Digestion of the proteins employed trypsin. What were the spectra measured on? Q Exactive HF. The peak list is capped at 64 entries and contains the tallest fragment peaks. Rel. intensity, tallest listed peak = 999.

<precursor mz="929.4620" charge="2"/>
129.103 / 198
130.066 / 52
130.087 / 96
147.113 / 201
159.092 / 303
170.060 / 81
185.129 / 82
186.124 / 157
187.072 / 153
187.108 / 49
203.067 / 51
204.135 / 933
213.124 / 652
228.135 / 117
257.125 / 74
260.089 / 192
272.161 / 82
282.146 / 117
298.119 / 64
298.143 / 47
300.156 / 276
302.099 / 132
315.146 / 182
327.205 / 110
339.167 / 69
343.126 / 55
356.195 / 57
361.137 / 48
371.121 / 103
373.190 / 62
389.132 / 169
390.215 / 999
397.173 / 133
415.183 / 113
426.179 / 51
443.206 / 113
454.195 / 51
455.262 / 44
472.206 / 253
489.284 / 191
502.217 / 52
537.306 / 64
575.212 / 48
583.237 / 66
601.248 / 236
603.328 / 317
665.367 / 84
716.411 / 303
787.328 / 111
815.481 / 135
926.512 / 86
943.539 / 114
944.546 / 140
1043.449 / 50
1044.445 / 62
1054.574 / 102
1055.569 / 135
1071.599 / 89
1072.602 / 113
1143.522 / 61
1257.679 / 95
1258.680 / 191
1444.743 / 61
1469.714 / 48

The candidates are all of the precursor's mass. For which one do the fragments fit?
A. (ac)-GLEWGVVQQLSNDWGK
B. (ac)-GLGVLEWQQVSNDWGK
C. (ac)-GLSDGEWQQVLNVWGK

C, (ac)-GLSDGEWQQVLNVWGK.

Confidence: 99%
Identified fragments: 390.215 -> y3, 204.135 -> y2, 213.124 -> b2, 603.328 -> y5, 716.411 -> y6, 159.092 -> imm(W), 300.156 -> b3, 472.206 -> b5, 601.248 -> b6, 147.113 -> y1, 129.103 -> y1-H2O, 260.089 -> internal SDG, 489.284 -> y4, 315.146 -> internal WQ, 389.132 -> internal SDGE, 186.124 -> y2-H2O, 187.072 -> internal GE, 1055.569 -> y9-NH3 iso1, 815.481 -> y7, 397.173 -> b4-H2O, 302.099 -> internal DGE, 282.146 -> b3-H2O, 228.135 -> internal QV, 943.539 -> y8, 415.183 -> b4, 443.206 -> internal WQQ, 1072.602 -> y9 iso1, 787.328 -> b7, 327.205 -> internal VLN, 1054.574 -> y9-NH3, 130.087 -> y1-NH3, 1257.679 -> y10, 1071.599 -> y9, 926.512 -> y8-NH3, 185.129 -> a2, 272.161 -> a3, 257.125 -> internal QQ, 583.237 -> b6-H2O, 373.190 -> y3-NH3, 1044.445 -> b9 iso1, 356.195 -> internal QQV, 454.195 -> b5-H2O, 203.067 -> internal SD, 1043.449 -> b9, 187.108 -> y2-NH3, 455.262 -> internal QVLN